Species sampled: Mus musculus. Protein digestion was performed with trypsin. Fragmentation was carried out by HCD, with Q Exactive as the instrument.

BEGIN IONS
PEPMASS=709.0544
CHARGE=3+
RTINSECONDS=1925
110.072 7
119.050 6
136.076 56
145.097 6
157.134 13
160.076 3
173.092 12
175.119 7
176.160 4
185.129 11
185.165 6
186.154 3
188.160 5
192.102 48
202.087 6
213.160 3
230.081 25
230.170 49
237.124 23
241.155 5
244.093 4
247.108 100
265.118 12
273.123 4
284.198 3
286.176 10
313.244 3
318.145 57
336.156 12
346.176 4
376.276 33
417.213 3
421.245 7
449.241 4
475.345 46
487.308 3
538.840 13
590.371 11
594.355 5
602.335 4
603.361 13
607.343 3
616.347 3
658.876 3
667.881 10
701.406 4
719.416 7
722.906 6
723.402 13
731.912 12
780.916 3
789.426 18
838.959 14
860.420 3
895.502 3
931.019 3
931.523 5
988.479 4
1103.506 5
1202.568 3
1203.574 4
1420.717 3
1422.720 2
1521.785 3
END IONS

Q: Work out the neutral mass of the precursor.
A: Computed: 2124.141 Da. Method: (m/z − 1.00728) × 3.

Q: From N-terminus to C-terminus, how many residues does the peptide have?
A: 14 residues long.

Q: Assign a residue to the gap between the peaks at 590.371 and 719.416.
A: The residue mass of glutamate (E) is 129.043, which matches the gap of 129.045.

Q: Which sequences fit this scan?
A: YTALVDQEEK(+229.16)EDVK(+229.16)
Estimated confidence: secure

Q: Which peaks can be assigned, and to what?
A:
136.076  immonium Y
145.097  TA-CO internal
157.134  AL-CO internal
173.092  TA internal
185.129  AL internal
185.165  LV-CO internal
213.160  LV internal
230.170  tag ion
237.124  a2
244.093  DQ internal
247.108  b2-H2O
265.118  b2
284.198  ALV internal
286.176  TAL internal
318.145  b3-H2O
336.156  b3
376.276  y1
421.245  a4
449.241  b4
475.345  y2
487.308  EK(+229.16) internal
538.840  y5²⁺
590.371  y3
594.355  y6-H2O²⁺
602.335  K(+229.16)ED internal
603.361  y6²⁺
616.347  EEK(+229.16) internal
658.876  y7-H2O²⁺
667.881  y7²⁺
701.406  y4-H2O
719.416  y4
722.906  y8-H2O²⁺
723.402  y8-NH3²⁺
731.912  y8²⁺
780.916  y9-NH3²⁺
789.426  y9²⁺
838.959  y10²⁺
895.502  y11²⁺
931.019  y12²⁺
931.523  y12²⁺ iso1

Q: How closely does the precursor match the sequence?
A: The computed m/z is 709.0525; the error is therefore +2.7 ppm.

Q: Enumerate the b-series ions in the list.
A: b2, b3 and b4.

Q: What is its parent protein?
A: ATP synthase peripheral stalk subunit d, mitochondrial (Atp5pd, Q9DCX2), residues 86 to 99.

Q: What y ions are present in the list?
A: y1, y2, y3, y4, y5, y6, y7, y8, y9, y10, y11 and y12.